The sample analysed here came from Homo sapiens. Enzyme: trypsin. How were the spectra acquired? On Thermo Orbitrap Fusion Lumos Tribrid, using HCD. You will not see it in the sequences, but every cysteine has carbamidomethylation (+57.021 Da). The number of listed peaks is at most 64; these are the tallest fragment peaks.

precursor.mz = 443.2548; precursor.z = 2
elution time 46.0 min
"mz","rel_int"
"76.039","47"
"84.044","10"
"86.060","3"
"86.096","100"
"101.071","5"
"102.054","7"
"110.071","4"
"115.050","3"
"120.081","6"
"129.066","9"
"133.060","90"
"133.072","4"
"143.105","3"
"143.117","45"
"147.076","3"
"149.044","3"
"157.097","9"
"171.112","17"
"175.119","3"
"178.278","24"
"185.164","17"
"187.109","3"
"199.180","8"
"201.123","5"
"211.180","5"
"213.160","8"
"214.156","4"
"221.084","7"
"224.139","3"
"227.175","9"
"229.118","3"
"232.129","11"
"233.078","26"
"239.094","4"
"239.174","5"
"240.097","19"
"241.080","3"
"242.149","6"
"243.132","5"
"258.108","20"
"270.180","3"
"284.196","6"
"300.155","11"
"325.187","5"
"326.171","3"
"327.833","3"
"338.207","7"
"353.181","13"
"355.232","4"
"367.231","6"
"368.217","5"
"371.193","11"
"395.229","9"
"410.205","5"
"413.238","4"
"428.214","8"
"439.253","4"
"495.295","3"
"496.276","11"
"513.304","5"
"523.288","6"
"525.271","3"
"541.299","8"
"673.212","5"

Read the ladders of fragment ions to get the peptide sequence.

Neutral mass 884.495 Da (precursor m/z 443.2548, 2+).

The y-ion series, read from the C-terminus, with a start of 19.018 (water plus a proton):
y1 76.039: +57.021 = G
y2 133.060: +57.021 = G
y3 232.129: +99.069 = V
Subtract the last y ion from the whole peptide (MH+): 653.37 = an unassigned stretch

b ladder (N-terminus first), start = proton (1.007):
b2 171.112: +170.105 = a mass that would fit A + V, or G + L/I
b3 300.155: +129.043 = E
b4 428.214: +128.059 = Q
b5 541.299: +113.085 = L/I

The complement of y 232.129 lies 113.08 from b 541.299: L/I

That gives {170.105}EQLLVGG; these steps do not settle the rest. L = Leu or Ile.

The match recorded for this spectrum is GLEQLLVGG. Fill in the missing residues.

- GL: calculated 170.106, observed 170.105
The whole peptide comes to 884.497 Da, against 884.495 measured.

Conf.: 99%
Fragment assignments: y1+ = 76.039; Imm-E-H2O = 84.044; Imm-L/I = 86.096; Imm-Q = 101.071; Imm-E = 102.054; y2-H2O+ = 115.050; y2+ = 133.060; a2+ = 143.117; internal-VG = 157.097; b2+ = 171.112; internal-LV-CO = 185.164; internal-LL-CO = 199.180; internal-LV = 213.160; internal-QL-CO = 214.156; internal-LL = 227.175; y3+ = 232.129; internal-EQ-H2O = 240.097; internal-QL = 242.149; internal-LE = 243.132; internal-EQ = 258.108; internal-LVG = 270.180; b3+ = 300.155; internal-LEQ-H2O = 353.181; internal-QLL = 355.232; internal-LEQ = 371.193; b4-H2O+ = 410.205; b4+ = 428.214; a5+ = 513.304; b5-H2O+ = 523.288; b5+ = 541.299